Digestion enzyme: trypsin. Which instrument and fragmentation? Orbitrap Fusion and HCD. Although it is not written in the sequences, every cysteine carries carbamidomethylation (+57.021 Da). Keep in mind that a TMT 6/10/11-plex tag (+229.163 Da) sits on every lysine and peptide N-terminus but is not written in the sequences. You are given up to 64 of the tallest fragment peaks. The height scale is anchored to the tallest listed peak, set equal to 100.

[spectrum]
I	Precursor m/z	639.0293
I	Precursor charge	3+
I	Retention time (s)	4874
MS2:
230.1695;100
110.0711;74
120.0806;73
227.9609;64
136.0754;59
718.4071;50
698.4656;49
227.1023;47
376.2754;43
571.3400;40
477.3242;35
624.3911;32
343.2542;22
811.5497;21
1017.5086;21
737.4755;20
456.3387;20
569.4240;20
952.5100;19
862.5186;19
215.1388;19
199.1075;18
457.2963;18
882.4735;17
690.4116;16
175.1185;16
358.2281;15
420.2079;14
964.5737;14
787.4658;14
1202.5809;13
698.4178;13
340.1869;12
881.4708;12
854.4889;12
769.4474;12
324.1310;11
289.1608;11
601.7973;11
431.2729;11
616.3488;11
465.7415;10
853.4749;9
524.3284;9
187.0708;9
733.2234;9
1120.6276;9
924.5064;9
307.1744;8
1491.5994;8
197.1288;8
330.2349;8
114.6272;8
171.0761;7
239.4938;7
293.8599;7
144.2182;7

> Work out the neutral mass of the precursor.
Using (m/z − 1.00728) × 3, the mass is 1914.066 Da.

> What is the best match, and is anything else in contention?
QVNFYAPEIFTK (99%)

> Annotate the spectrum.
intact tag 230.1695; immonium F 120.0806; immonium Y 136.0754; b4 718.4071; y1 376.2754; b3 571.3400; y2 477.3242; y3 624.3911; y4 737.4755; b6 952.5100; b2 457.2963; a4 690.4116; b1 358.2281; internal PEI 340.1869; b5 881.4708; a5 853.4749; a1 330.2349

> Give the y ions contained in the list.
y1, y2, y3 and y4.